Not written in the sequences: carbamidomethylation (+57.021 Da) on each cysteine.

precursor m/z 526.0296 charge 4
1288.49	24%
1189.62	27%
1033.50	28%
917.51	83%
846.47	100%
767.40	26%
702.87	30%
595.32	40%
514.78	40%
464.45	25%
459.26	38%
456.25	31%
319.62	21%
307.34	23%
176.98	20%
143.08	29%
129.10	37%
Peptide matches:
1. AAAELLQSQGSQAGGSQTLKR [90%]
Precursor mass error: -1.4 ppm; Intensity explained: 71%; Organism: Rattus norvegicus
Peaks accounted for:
mz,ion
143.08,b(2)
456.25,b(5)
459.26,y(9)^2
514.78,y(10)-NH3^2
595.32,y(12)^2
702.87,y(14)^2
767.40,b(8)-NH3
846.47,y(8)
917.51,y(9)
1189.62,y(12)

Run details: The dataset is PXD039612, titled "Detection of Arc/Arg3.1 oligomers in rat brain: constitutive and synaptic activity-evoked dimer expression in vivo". The sample material stems from Rattus norvegicus. Protein digestion was performed with trypsin. Instrument used: Orbitrap Exploris 480. Fragmentation used: HCD.